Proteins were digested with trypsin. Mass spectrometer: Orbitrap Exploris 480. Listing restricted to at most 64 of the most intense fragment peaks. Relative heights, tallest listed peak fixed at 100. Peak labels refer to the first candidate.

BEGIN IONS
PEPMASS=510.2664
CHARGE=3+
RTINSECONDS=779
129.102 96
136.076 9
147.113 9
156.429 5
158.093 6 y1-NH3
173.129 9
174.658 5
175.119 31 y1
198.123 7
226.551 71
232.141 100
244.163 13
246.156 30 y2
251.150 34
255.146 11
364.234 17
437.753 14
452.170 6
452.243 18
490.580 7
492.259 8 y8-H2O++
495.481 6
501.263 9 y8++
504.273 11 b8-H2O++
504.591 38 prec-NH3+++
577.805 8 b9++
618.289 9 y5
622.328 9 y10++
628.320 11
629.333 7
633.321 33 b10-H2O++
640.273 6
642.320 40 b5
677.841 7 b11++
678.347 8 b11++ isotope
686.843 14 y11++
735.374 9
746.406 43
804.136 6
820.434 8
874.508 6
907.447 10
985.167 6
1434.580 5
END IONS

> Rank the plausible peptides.
REIENIRNEEAR
Reliability: high
Not ruled out: n/a

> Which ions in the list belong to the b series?
b5, b9 and b11.

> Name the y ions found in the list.
y1, y2, y5, y8, y10 and y11.